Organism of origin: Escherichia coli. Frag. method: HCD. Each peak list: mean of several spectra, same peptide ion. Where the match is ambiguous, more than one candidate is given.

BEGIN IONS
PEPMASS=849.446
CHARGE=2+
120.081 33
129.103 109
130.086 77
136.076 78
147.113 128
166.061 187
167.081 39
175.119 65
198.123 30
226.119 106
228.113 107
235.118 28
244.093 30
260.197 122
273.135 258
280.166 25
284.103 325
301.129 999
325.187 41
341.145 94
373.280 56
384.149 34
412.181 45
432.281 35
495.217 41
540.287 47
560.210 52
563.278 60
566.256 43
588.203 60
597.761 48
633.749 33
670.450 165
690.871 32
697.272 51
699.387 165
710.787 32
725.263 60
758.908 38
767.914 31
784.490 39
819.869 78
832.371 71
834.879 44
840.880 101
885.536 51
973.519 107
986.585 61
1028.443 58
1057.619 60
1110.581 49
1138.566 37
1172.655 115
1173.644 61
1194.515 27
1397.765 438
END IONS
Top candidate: YHPQDATTNPSLLLK [very high]
Modified residues: none; Bond coverage: 11 of 14; Source protein: Transaldolase A (talA, P0A867); Protein positions: 26-40; Taxon: Escherichia coli; Residues whose order the peaks leave open: P3-Q4, P10-L12
Peak assignments: y1-H2O+ = 129.103, y1-NH3+ = 130.086, imm Y = 136.076, y1+ = 147.113, internal-PQ-CO = 198.123, internal-PQ = 226.119, internal-HP = 235.118, internal-QD = 244.093, y2+ = 260.197, a2+ = 273.135, b2+ = 301.129, internal-PQD = 341.145, y3+ = 373.280, internal-PQDA = 412.181, b11-H2O++ = 597.761, y6+ = 670.450, y13-NH3++ = 690.871, y13++ = 699.387, y14-H2O++ = 758.908, y14++ = 767.914, y7+ = 784.490, y8+ = 885.536, y9+ = 986.585, b9+ = 1028.443, y10+ = 1057.619, y11+ = 1172.655, y11+ 13C = 1173.644, b11-H2O+ = 1194.515, y13+ = 1397.765